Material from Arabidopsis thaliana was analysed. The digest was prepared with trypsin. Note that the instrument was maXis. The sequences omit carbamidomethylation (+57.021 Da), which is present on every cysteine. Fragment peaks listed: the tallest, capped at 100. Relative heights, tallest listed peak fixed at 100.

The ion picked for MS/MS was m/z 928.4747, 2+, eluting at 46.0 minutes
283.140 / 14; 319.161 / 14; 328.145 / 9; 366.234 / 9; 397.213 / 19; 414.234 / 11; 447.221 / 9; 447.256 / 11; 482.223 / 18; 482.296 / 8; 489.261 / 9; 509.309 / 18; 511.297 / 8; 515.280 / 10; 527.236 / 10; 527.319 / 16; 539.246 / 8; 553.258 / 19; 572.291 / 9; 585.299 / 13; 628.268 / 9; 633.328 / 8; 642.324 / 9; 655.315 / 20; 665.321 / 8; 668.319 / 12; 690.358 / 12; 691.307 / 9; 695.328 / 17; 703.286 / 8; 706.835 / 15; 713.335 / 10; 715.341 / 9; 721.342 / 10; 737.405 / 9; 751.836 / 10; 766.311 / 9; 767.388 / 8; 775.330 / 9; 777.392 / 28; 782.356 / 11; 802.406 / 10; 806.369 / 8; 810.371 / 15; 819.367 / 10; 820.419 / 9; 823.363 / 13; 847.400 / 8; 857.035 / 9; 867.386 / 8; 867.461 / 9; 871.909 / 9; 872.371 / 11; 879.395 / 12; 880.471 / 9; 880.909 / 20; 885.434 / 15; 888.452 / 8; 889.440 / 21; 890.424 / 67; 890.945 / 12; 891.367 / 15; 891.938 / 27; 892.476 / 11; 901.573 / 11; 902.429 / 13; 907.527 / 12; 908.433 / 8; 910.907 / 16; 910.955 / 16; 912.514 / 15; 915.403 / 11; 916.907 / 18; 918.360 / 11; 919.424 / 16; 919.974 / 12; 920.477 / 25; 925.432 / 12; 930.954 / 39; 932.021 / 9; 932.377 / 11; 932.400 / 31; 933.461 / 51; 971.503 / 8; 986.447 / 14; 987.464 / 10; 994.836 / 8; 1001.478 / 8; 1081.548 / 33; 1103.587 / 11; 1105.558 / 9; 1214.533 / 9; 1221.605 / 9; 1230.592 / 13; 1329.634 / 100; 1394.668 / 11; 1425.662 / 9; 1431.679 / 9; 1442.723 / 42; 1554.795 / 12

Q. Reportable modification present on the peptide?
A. Yes. Reportable: oxidation on M7.

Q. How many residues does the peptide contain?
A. A total of 17 residues.

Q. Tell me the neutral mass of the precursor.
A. Mass (neutral) 1854.935 Da, computed as (m/z − 1.00728) × 2.

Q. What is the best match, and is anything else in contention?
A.
* QATLITM(+15.99)NTLVTAYGDK - 99%

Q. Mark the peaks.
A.
| m/z | ion |
|---|---|
| 283.14 | b3-H2O |
| 319.16 | y3 |
| 397.21 | b4-NH3 |
| 414.23 | b4 |
| 482.22 | y4 |
| 509.31 | b5-H2O |
| 527.32 | b5 |
| 553.26 | y5 |
| 665.32 | y12²⁺ |
| 820.42 | y15-NH3²⁺ |
| 889.44 | b8 |
| 919.97 | precursor-NH3²⁺ |
| 920.48 | precursor-NH3²⁺+i |
| 1081.55 | y10 |
| 1103.59 | b10 |
| 1329.63 | y12 |
| 1442.72 | y13 |

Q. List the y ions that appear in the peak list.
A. y3, y4, y5, y10, y12 and y13.

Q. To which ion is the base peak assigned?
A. Peak at m/z 1329.634, assigned y12: the last 12 residues (TMNTLVTAYGDK), charge 1+.